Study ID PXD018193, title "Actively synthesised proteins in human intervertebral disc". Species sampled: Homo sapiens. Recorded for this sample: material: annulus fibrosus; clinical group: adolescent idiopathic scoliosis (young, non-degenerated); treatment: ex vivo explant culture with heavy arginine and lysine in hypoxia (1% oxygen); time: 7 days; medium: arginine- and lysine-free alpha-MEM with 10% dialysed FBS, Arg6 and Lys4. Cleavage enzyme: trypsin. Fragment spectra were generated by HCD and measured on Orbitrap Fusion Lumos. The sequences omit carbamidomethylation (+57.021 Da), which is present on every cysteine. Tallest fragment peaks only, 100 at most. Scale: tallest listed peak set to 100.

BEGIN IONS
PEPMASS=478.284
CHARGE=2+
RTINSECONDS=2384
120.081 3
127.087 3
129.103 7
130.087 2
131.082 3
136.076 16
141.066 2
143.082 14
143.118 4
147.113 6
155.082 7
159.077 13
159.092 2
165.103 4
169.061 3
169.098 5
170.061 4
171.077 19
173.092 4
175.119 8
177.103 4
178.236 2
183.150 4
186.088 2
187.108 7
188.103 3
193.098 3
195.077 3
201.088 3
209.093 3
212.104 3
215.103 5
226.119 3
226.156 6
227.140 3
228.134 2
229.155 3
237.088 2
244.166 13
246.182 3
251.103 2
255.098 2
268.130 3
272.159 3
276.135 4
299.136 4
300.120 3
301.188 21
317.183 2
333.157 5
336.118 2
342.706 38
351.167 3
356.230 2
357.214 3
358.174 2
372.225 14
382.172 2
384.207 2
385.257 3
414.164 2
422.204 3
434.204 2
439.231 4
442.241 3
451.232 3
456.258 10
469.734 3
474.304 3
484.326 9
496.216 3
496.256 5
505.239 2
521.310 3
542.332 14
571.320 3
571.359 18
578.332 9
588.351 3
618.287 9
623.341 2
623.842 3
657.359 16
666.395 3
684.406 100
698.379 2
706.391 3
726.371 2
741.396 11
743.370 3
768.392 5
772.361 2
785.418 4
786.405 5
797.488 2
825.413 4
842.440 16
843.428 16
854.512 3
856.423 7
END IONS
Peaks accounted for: {"b1": 143.082, "y4": 484.326, "y1": 175.119, "y3": 385.257, "b2-18": 226.119}
Proposed peptide: [+43.0058]-VTVEVIPR
Reliability: 45%
Alternatives: n/a